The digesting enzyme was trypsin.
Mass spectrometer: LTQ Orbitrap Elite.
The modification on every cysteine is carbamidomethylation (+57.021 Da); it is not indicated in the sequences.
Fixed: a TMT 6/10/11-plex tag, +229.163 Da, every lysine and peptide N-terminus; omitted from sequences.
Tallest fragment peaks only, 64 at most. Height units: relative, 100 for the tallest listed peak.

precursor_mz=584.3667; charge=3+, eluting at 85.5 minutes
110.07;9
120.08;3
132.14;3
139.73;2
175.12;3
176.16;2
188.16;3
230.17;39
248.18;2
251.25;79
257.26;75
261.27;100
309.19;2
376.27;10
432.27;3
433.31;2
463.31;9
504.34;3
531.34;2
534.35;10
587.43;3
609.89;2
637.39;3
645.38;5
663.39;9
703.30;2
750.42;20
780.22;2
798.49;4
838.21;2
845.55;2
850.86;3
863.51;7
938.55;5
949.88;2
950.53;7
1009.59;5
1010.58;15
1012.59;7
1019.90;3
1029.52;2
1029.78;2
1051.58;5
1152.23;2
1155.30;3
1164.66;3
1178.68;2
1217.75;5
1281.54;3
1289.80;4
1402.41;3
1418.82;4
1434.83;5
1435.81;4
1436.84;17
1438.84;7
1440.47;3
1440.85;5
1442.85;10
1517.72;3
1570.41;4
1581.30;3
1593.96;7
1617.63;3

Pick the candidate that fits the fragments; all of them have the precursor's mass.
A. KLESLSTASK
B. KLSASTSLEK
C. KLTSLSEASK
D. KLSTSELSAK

Answer C: KLTSLSEASK.

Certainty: 99%
Explained peaks: 230.17 cleaved tag, 376.27 y1, 463.31 y2, 534.35 y3, 587.43 b1, 645.38 y4-H2O, 663.39 y4, 750.42 y5, 863.51 y6, 950.53 y7, 1051.58 y8, 1164.66 y9, 1217.75 b7